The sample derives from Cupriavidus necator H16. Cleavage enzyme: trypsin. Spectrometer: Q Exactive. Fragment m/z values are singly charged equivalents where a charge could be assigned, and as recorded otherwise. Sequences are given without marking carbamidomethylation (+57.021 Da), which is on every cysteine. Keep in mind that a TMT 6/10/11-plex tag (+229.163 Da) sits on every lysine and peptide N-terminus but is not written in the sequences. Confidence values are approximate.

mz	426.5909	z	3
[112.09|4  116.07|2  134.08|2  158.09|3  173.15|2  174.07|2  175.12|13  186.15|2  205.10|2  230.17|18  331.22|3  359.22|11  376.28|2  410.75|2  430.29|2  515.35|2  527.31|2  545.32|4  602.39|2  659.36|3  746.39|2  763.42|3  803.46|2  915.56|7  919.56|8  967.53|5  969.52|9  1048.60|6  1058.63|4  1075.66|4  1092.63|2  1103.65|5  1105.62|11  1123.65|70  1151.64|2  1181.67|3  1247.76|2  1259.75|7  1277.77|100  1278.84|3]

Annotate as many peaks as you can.
y1 +R at 175.12; y5^2 at 410.75; y6 +V at 919.56; b1 +E at 359.22; b3 +VS at 545.32; b4 +N at 659.36; b5 +S at 746.39; b6 +K at 1103.65; y1-NH3 at 158.09; y2-NH3 at 515.35; y3-NH3 at 602.39; y5-NH3 at 803.46; b3-H2O at 527.31; a1 at 331.22; a2 at 430.29; a6 at 1075.66; precursor at 1277.77; Imm-R-NH3 at 112.09; whole tag at 230.17

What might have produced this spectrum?
EVSNSKR
Confidence: high

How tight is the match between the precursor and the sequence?
Using the theoretical m/z of 426.5908, one obtains an error of +0.3 ppm.

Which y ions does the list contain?
y1, y5 and y6.

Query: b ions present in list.
b1, b3, b4, b5 and b6.